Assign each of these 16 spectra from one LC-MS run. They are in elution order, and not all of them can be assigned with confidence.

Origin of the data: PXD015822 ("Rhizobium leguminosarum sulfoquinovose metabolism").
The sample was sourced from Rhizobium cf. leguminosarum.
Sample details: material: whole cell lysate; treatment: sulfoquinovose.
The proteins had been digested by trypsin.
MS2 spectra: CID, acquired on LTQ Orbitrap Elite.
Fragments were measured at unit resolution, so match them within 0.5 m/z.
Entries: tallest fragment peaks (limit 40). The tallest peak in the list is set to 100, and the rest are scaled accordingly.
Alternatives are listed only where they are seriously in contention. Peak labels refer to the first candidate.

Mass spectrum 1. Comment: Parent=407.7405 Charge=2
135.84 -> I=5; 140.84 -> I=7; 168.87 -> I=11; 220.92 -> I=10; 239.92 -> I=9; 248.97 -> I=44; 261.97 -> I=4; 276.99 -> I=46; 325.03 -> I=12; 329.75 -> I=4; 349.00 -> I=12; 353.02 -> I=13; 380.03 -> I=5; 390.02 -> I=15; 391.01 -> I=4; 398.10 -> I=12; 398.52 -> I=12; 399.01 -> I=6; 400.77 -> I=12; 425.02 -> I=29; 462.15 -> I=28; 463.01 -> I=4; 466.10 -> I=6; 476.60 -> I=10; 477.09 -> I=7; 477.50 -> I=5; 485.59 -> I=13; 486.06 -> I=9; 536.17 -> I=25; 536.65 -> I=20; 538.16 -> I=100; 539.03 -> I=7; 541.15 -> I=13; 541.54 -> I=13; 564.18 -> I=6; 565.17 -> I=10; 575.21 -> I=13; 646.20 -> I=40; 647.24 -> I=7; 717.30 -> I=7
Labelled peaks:
ion	m/z
a(2)	140.84
b(2)	168.87
b(3)	239.92
y(2)	261.97
a(4)	325.03
y(3)	349.00
b(4)	353.02
precursor-18(2+)	398.52
y(4)	462.15
y(4) iso1	463.01
b(5)	466.10
y(5)	575.21
y(6)	646.20
y(6) iso1	647.24
y(7)	717.30
Best match: PAAILSSR
Assignment confidence: almost certain, 99%

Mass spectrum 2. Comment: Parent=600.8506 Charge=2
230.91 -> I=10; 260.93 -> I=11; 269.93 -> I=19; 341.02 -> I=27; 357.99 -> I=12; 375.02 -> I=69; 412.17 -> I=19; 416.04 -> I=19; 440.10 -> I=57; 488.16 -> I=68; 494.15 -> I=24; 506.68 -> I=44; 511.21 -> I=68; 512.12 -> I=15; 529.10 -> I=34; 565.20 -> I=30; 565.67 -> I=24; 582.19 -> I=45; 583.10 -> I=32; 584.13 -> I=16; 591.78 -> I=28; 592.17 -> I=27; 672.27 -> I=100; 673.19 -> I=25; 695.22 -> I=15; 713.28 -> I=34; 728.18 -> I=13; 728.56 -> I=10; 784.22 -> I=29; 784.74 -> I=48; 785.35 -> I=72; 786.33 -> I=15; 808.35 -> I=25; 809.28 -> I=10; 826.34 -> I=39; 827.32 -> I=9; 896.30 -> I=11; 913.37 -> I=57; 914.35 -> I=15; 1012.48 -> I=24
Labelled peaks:
ion	m/z
y(2)	260.93
b(3)-18	269.93
y(3)-17	357.99
y(3)	375.02
b(4)	416.04
y(4)	488.16
y(9)(2+)	506.68
b(5)-18	511.21
b(5)	529.10
b(6)-18	582.19
precursor-18(2+)	591.78
y(6)	672.27
y(6) iso1	673.19
b(7)-18	695.22
b(7)	713.28
y(7)	785.35
y(7) iso1	786.33
b(8)-18	808.35
b(8)-18 iso1	809.28
b(8)	826.34
b(8) iso1	827.32
y(8)	913.37
y(8) iso1	914.35
y(9)	1012.48
Best match: TSVQIALLNNK
Assignment confidence: almost certain, 99%

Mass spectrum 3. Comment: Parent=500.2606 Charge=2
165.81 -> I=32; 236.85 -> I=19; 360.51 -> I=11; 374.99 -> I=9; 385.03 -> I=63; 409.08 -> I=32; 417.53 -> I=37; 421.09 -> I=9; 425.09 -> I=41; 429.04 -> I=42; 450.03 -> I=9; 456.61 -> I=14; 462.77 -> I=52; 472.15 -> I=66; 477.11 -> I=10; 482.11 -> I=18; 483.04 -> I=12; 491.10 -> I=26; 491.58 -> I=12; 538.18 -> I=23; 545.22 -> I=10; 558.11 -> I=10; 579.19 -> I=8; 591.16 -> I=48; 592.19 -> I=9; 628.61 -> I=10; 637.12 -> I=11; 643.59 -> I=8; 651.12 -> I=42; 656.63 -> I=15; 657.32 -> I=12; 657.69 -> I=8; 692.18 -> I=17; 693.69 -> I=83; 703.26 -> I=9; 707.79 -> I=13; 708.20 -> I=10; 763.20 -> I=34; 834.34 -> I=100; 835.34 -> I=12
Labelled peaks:
ion	m/z
y(1)	165.81
y(2)	236.85
y(4)	409.08
b(8)(2+)	417.53
b(3)	421.09
a(4)	450.03
precursor-18(2+)	491.10
y(6)	579.19
b(5)	591.16
b(5) iso1	592.19
b(6)	692.18
y(7)	708.20
b(7)	763.20
b(8)	834.34
b(8) iso1	835.34
Best match: KYEGLTAAF
Assignment confidence: almost certain, 99%

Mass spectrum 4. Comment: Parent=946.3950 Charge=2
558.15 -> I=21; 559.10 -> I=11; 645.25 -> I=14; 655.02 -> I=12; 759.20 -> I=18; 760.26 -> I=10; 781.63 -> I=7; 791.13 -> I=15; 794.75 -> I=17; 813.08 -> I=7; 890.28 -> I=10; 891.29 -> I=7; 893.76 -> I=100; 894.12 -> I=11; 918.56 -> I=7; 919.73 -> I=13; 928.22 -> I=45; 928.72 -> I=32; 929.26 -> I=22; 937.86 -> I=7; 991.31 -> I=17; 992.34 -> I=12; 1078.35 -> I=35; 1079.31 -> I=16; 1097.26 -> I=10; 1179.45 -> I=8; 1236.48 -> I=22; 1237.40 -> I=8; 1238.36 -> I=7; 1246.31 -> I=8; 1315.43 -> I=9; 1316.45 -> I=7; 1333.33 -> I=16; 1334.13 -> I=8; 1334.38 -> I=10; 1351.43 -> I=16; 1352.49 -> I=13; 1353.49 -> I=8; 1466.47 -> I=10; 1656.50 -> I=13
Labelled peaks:
ion	m/z
y(5)	558.15
y(6)	645.25
b(5)	655.02
y(7)	759.20
y(7) iso1	760.26
y(15)-18(2+)	781.63
b(7)	813.08
y(8)	890.28
y(9)	991.31
y(9) iso1	992.34
y(10)	1078.35
y(10) iso1	1079.31
y(11)	1179.45
y(12)	1236.48
y(12) iso1	1237.40
b(11)	1246.31
b(12)-18	1315.43
b(12)	1333.33
b(12) iso1	1334.13
y(13)	1351.43
y(13) iso1	1352.49
y(14)	1466.47
b(15)-17	1656.50
Best match: YFNDDGTSTMNSPGWAK at M+1
Assignment confidence: highly likely, 85%

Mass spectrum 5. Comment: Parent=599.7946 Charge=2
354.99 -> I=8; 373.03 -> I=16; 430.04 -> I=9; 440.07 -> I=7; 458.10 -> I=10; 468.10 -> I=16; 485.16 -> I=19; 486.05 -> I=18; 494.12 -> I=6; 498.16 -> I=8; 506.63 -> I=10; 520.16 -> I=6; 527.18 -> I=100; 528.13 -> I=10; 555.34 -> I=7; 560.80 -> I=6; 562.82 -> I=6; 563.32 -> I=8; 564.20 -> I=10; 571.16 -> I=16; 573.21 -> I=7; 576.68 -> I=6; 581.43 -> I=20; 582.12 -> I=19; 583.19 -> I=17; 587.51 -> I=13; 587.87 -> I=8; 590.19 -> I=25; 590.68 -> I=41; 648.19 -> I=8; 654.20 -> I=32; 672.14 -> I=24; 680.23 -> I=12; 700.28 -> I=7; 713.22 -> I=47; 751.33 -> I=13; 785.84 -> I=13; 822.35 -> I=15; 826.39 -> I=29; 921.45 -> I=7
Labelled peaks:
ion	m/z
b(3)-18	354.99
b(3)	373.03
y(4)	430.04
a(4)	458.10
b(4)-18	468.10
y(9)(2+)	506.63
y(5)	527.18
y(5) iso1	528.13
a(5)	573.21
precursor-18(2+)	590.68
b(6)-18	654.20
b(6)	672.14
y(7)	713.22
y(8)	826.39
Best match: EGWLN[Deamidated]APPGTR
Assignment confidence: highly likely, 95%

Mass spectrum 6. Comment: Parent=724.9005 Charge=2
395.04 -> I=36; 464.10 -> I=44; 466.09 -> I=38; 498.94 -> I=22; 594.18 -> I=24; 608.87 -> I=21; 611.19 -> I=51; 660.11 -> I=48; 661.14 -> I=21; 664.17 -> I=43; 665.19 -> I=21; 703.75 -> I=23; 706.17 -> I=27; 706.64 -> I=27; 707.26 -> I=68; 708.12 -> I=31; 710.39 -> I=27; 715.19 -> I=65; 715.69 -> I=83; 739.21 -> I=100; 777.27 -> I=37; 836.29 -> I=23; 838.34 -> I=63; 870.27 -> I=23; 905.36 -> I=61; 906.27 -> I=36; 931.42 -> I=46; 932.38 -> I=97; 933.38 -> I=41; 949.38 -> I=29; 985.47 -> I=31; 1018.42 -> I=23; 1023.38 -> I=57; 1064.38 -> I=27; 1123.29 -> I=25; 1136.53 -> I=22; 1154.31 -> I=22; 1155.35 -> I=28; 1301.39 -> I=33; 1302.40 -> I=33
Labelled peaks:
ion	m/z
y(4)	464.10
b(7)-17 or y(5)-17	594.18
y(5) or b(7)	611.19
y(6)-18	664.17
b(8)	710.39
precursor-18(2+)	715.69
y(7)	739.21
y(8)	838.34
b(11)	985.47
y(10)	1023.38
b(12)-18	1064.38
y(11)	1136.53
Best match: LAGAINAVGAFPGYK
Assignment confidence: almost certain, 99%

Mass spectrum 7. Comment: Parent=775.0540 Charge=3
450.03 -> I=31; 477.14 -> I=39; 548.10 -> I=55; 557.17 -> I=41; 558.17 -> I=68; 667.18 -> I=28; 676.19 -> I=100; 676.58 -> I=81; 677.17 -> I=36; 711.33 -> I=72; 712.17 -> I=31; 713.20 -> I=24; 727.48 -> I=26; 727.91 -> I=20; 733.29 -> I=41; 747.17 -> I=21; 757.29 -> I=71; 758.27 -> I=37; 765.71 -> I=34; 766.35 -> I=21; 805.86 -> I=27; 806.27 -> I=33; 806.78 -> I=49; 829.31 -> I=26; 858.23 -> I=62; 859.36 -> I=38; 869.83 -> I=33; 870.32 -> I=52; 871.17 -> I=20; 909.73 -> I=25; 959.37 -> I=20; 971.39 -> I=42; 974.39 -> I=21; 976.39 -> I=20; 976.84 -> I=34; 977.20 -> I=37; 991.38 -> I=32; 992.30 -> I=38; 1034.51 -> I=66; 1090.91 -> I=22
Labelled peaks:
ion	m/z
y(4)	477.14
y(5)	548.10
b(14)(2+)	676.58
y(6)	711.33
y(6) iso1	712.17
y(20)(3+)	727.91
b(15)(2+)	733.29
y(14)(2+)	806.27
b(16)(2+)	806.78
y(7)	858.23
y(7) iso1	859.36
y(15)(2+)	870.32
y(8)	971.39
b(19)(2+)	974.39
y(18)(2+)	977.20
y(19)(2+)	1034.51
y(20)(2+)	1090.91
Best match: AALDGGVEGRPDN[Deamidated]VLFYATSNR
Assignment confidence: more likely than not, 75%
Other possibilities: AALDGGVEGRPDNVLFYATSNR at M+1 - less likely, 10%
Deamidation and a 13C precursor both add about 1 Da.

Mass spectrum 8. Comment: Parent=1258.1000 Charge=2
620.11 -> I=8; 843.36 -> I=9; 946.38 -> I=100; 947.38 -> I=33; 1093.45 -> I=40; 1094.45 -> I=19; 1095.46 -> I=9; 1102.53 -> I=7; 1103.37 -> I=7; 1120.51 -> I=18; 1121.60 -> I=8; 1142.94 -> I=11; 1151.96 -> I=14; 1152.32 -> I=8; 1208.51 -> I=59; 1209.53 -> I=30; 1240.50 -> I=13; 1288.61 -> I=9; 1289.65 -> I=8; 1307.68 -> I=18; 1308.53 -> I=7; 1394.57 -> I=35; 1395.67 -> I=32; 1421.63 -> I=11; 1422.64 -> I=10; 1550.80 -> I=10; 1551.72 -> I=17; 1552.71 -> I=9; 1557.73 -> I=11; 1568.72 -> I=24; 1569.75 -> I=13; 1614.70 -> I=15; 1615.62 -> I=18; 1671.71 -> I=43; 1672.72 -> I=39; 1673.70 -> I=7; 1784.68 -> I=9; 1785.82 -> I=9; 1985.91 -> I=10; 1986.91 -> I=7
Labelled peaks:
ion	m/z
y(5)	620.11
b(8)	843.36
y(8)	946.38
y(8) iso1	947.38
y(9)	1093.45
y(9) iso1	1094.45
b(11)-18	1102.53
b(11)-17	1103.37
b(11)	1120.51
b(11) iso1	1121.60
y(21)(2+)	1151.96
y(10)	1208.51
y(10) iso1	1209.53
b(13)-18	1288.61
y(11)	1307.68
y(11) iso1	1308.53
y(12)	1394.57
y(12) iso1	1395.67
b(14)	1421.63
b(14) iso1	1422.64
b(15)-18	1550.80
b(15)-17	1551.72
b(15)-17 iso1	1552.71
y(13)	1557.73
b(15)	1568.72
b(15) iso1	1569.75
y(14)	1614.70
y(14) iso1	1615.62
y(15)	1671.71
y(15) iso1	1672.72
y(16)	1784.68
y(16) iso1	1785.82
y(18)	1985.91
y(18) iso1	1986.91
Best match: IVSQTSNLGGYSVDFPTQENAMR at M+1
Assignment confidence: almost certain, 99%

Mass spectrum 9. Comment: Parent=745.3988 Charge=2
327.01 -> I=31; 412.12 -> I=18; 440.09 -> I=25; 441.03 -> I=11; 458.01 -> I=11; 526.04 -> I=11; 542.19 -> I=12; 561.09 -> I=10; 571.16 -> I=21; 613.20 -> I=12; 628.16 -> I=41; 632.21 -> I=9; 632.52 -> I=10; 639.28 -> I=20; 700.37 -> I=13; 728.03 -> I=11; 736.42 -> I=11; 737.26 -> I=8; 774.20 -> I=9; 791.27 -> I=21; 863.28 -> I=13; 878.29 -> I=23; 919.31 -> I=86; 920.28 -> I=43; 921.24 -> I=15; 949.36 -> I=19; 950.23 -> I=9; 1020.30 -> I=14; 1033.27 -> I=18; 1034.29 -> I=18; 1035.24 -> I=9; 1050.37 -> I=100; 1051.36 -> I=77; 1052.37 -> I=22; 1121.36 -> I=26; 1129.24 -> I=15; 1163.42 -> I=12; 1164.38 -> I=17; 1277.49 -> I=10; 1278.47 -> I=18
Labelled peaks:
ion	m/z
b(3)	327.01
a(4)	412.12
b(4)	440.09
b(5)	571.16
y(6)	632.21
y(12)(2+)	639.28
precursor-18(2+)	736.42
y(9)	919.31
y(9) iso1	920.28
y(10)	1050.37
y(10) iso1	1051.36
y(11)	1163.42
y(12)	1277.49
Best match: VINIMN[Deamidated]GDGTITIK
Assignment confidence: more likely than not, 80%

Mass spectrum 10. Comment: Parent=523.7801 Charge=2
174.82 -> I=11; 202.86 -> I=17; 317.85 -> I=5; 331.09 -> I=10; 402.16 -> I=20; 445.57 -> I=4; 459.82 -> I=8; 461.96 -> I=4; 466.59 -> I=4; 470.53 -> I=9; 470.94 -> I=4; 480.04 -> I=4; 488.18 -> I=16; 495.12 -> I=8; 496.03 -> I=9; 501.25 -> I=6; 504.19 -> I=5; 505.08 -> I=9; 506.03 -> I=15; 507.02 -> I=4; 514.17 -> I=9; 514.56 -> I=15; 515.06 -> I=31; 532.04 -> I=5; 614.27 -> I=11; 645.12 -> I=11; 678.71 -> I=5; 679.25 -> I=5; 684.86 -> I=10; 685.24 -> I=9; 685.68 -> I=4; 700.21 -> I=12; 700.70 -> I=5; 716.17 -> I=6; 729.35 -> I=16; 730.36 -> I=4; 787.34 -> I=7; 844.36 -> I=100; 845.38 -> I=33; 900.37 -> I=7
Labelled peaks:
ion	m/z
b(2)	202.86
b(3)	317.85
y(3)	331.09
y(4)	402.16
y(9)(2+)	488.18
a(5)	504.19
b(5)-18	514.17
precursor-18(2+)	514.56
b(5)	532.04
y(6)	614.27
b(6)	645.12
b(7)	716.17
y(7)	729.35
y(7) iso1	730.36
b(8)	787.34
y(8)	844.36
y(8) iso1	845.38
b(9)	900.37
Best match: AMN[Deamidated]DVLAALK
Assignment confidence: almost certain, 99%

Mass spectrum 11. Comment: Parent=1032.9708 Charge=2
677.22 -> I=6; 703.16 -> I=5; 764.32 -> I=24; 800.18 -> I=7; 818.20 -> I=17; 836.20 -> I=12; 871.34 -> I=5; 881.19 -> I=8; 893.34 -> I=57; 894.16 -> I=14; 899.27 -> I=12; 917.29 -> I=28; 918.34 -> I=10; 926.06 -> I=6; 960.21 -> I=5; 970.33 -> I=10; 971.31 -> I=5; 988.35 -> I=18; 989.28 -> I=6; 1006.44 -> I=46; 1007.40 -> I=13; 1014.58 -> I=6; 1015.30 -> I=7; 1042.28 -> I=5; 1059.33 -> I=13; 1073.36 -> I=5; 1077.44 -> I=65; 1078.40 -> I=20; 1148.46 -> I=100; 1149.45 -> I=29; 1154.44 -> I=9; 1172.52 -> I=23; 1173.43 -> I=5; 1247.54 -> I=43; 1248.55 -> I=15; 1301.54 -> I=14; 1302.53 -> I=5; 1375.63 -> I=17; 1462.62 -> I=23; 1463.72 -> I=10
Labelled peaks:
ion	m/z
y(7)	677.22
y(8)	764.32
b(8)-18	800.18
b(8)	818.20
y(9)	893.34
y(9) iso1	894.16
b(9)-18	899.27
b(9)	917.29
b(9) iso1	918.34
y(19)(2+)	926.06
b(10)-18	970.33
b(10)	988.35
b(10) iso1	989.28
y(10)	1006.44
y(10) iso1	1007.40
b(11)-17	1042.28
b(11)	1059.33
y(11)	1077.44
y(11) iso1	1078.40
y(12)	1148.46
y(12) iso1	1149.45
b(12)-18	1154.44
b(12)	1172.52
b(12) iso1	1173.43
y(13)	1247.54
y(13) iso1	1248.55
b(13)	1301.54
b(13) iso1	1302.53
y(14)	1375.63
y(15)	1462.62
y(15) iso1	1463.72
Best match: VDGDSESQVAAIESCIADGAK
Assignment confidence: almost certain, 99%

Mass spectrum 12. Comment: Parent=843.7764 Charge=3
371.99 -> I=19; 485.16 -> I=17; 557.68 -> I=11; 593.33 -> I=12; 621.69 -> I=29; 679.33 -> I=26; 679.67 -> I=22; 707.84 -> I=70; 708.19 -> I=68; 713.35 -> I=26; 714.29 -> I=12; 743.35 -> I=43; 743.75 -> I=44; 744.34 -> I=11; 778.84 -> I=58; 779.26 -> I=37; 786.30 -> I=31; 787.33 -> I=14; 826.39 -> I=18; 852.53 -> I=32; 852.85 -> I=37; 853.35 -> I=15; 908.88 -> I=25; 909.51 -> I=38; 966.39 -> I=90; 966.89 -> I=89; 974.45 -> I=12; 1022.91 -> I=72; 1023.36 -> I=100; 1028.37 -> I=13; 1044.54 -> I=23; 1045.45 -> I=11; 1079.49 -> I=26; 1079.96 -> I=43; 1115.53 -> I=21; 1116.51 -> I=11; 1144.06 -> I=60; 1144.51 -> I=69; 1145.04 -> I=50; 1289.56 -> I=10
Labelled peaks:
ion	m/z
b(3)	371.99
b(4)	485.16
y(11)(2+)	593.33
y(12)(2+)	621.69
y(13)(2+)	679.33
y(14)(2+)	707.84
b(6)	713.35
b(6) iso1	714.29
y(15)(2+)	743.75
y(16)(2+)	778.84
y(7)	786.30
y(7) iso1	787.33
b(7)	826.39
y(17)(2+)	852.85
y(18)(2+)	908.88
y(19)(2+)	966.39
y(20)(2+)	1023.36
b(9)	1044.54
b(9) iso1	1045.45
y(21)(2+)	1079.96
b(10)	1115.53
b(10) iso1	1116.51
y(22)(2+)	1144.51
Best match: LEEIIDIFAAGN[Deamidated]GASIKPGTQIDR
Assignment confidence: almost certain, 98%

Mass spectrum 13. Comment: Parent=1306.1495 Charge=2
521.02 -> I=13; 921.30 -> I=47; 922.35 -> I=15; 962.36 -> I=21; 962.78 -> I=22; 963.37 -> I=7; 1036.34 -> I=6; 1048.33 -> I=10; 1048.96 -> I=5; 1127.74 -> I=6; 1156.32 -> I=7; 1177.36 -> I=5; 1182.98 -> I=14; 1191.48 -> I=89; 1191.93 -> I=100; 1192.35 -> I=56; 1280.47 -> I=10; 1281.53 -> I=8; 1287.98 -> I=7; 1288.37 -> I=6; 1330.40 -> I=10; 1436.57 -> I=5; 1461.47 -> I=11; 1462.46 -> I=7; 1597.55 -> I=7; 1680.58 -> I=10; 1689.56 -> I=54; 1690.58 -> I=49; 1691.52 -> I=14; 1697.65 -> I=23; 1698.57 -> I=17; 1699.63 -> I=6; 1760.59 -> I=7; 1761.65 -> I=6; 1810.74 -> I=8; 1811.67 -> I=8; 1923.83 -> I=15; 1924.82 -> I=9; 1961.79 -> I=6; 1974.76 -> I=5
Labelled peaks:
ion	m/z
y(4)	521.02
y(8)	921.30
y(8) iso1	922.35
y(16)(2+)	962.78
y(9)	1036.34
y(18)(2+)	1048.33
y(20)(2+)	1127.74
b(12)-18	1156.32
y(22)(2+)	1191.93
y(11)	1280.47
y(11) iso1	1281.53
b(13)	1330.40
y(12)	1436.57
y(14)-17	1680.58
b(16)	1689.56
b(16) iso1	1690.58
y(14)	1697.65
y(14) iso1	1698.57
b(17)	1760.59
b(17) iso1	1761.65
y(15)	1810.74
y(15) iso1	1811.67
y(16)	1923.83
y(16) iso1	1924.82
Best match: LDAGSAGDIITC[Carbamidomethyl]RPFDASLELFNK at M+1
Assignment confidence: almost certain, 99%

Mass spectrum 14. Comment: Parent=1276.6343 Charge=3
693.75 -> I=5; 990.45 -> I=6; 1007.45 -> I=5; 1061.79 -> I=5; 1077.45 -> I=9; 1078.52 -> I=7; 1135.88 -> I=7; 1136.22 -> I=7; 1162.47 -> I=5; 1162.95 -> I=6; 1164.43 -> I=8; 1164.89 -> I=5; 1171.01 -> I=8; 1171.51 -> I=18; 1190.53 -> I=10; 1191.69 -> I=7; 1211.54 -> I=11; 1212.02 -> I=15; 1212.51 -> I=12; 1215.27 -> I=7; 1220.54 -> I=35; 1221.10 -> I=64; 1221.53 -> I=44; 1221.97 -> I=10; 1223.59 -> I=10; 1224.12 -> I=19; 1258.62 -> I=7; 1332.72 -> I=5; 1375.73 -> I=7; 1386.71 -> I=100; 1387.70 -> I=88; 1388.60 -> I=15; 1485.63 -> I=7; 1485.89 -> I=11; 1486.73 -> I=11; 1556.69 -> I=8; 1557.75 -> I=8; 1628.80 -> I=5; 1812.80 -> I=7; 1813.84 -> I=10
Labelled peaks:
ion	m/z
y(10)	990.45
b(19)(2+)	1007.45
y(22)(2+)	1061.79
y(11)	1077.45
y(11) iso1	1078.52
b(23)(2+)	1171.51
y(12)	1190.53
y(12) iso1	1191.69
b(24)-18(2+)	1211.54
y(25)(2+)	1212.51
b(24)(2+)	1220.54
y(14)	1386.71
y(14) iso1	1387.70
y(15)	1485.89
y(15) iso1	1486.73
y(16)	1556.69
y(16) iso1	1557.75
y(19)	1812.80
y(19) iso1	1813.84
Best match: IAGC[Carbamidomethyl]TVHFVTEGMDEGPVIGQAAVPVLSGDTAESLAAR at M+2
Assignment confidence: highly likely, 85%

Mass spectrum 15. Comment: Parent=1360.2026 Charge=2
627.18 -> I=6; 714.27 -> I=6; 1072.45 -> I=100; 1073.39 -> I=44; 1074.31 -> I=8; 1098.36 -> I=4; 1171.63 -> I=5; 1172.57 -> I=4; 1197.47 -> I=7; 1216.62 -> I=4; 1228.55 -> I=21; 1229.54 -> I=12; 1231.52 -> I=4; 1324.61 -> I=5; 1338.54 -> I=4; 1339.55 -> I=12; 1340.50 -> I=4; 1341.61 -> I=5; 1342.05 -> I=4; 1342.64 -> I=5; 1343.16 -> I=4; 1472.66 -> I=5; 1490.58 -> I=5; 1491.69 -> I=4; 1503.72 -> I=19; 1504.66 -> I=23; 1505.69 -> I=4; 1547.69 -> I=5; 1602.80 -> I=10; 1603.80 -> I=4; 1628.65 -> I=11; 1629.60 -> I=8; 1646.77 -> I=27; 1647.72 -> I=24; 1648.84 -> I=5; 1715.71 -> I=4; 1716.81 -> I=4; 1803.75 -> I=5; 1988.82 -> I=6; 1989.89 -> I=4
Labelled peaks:
ion	m/z
y(5)	627.18
y(6)	714.27
y(9)	1072.45
y(9) iso1	1073.39
b(11)-18	1098.36
y(10)	1171.63
y(10) iso1	1172.57
b(12)-18	1197.47
y(11)	1228.55
y(11) iso1	1229.54
y(12)-18	1338.54
y(12)-17	1339.55
y(12)-17 iso1	1340.50
b(14)-18	1472.66
b(14)	1490.58
b(14) iso1	1491.69
y(13)	1503.72
y(13) iso1	1504.66
b(15)	1547.69
y(14)	1602.80
y(14) iso1	1603.80
b(16)-18	1628.65
b(16)-18 iso1	1629.60
b(16)	1646.77
b(16) iso1	1647.72
y(18)	1988.82
y(18) iso1	1989.89
Best match: IGDTLTEGESLVFQGVPNFSPEILR at M+1
Assignment confidence: highly likely, 85%

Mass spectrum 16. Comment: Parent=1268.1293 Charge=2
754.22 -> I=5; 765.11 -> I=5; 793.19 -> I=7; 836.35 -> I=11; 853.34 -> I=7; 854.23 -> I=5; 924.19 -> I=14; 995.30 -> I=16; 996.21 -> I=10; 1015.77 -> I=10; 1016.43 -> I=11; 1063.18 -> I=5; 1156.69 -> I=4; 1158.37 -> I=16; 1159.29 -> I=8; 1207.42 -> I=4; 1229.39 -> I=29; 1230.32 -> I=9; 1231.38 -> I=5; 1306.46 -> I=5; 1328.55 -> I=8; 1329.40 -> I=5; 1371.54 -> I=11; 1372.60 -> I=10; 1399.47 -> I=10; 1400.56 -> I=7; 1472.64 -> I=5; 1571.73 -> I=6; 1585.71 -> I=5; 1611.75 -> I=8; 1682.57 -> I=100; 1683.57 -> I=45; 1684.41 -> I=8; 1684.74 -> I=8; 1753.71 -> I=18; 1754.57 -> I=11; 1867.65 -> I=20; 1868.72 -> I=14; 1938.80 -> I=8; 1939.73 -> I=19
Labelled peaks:
ion	m/z
a(8)	754.22
y(6)	793.19
b(9)-17	836.35
b(9)	853.34
y(7)	924.19
y(8)	995.30
y(8) iso1	996.21
y(9)	1158.37
y(9) iso1	1159.29
b(13)	1207.42
y(10)	1229.39
y(10) iso1	1230.32
b(14)	1306.46
y(11)	1328.55
y(11) iso1	1329.40
y(12)	1399.47
y(12) iso1	1400.56
y(14)	1585.71
b(17)	1611.75
y(15)	1682.57
y(15) iso1	1683.57
y(16)	1753.71
y(16) iso1	1754.57
y(17)	1867.65
y(17) iso1	1868.72
y(18)	1938.80
Best match: VN[Deamidated]GVLLANAPGEAVAYAMFNLEDR
Assignment confidence: more likely than not, 70%
Other possibilities: VNGVLLAN[Deamidated]APGEAVAYAMFNLEDR - less likely, 20%
These differ only in where the modification sits.